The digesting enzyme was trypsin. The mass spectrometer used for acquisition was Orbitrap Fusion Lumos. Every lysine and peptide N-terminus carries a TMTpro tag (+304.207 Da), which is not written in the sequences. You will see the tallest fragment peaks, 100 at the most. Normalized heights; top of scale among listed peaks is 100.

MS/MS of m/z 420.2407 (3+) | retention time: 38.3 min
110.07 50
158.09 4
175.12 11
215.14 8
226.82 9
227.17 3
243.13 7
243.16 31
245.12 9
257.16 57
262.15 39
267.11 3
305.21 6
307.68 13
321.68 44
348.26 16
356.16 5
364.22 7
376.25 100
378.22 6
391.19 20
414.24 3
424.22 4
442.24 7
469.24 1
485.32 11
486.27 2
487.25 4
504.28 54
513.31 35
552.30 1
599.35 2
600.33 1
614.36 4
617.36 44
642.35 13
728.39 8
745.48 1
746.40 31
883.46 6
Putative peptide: AHEILESR
Probability: 99%
Modified residues: only the fixed ones | Molecular formula: C48[13C]7H92N14[15N]2O17 | Backbone bonds with an ion: 7 of 7 | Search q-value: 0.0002 | Observed mass: 1257.700 Da | Stretches of unproven order: none
Fragment matches:
110.07,imm. H
158.09,y1-NH3
175.12,y1
215.14,int. EI-CO
227.17,int. IL
243.13,int. EI
245.12,y2-NH3
257.16,b2²⁺
262.15,y2
267.11,int. HE
305.21,cleaved tag
321.68,b3²⁺
348.26,a1
376.25,b1
378.22,b4²⁺
391.19,y3
414.24,precursor-H2O³⁺
442.24,y7²⁺
485.32,a2
486.27,y4-H2O
487.25,y4-NH3
504.28,y4
513.31,b2
599.35,y5-H2O
600.33,y5-NH3
614.36,a3
617.36,y5
642.35,b3
728.39,y6-H2O
746.40,y6
883.46,y7